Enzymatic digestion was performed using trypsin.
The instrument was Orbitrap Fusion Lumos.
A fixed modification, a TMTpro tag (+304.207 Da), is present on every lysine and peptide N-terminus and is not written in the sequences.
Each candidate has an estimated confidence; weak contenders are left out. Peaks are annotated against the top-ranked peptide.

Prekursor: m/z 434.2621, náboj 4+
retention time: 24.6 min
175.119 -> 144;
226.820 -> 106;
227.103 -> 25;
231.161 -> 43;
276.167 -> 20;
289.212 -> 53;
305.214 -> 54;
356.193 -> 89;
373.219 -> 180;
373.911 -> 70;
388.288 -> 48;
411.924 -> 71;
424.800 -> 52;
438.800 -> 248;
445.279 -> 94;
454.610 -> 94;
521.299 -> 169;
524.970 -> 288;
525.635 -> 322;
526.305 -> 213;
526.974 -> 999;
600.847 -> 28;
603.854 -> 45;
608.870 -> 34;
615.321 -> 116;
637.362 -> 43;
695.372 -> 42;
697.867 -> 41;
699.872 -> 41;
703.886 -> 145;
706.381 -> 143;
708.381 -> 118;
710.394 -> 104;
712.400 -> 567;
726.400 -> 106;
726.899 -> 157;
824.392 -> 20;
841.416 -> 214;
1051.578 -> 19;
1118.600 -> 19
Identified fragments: 175.119 = y1, 231.161 = b1(2+), 276.167 = y2, 305.214 = cleaved tag, 356.193 = y3-NH3, 373.219 = y3, 373.911 = b4(3+), 411.924 = b5(3+), 438.800 = b2-NH3(2+), 454.610 = b6(3+), 608.870 = b5-NH3(2+), 615.321 = y5, 637.362 = y8(2+), 824.392 = y7-NH3, 841.416 = y7
Putative peptide: RKPENQPTR
Certainty: almost certain
Modified residues: only the fixed ones | Chemical formula: C62[13C]14H130N20[15N]4O21 | Matched intensity: 27% | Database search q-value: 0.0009 | Observed mass: 1733.019 Da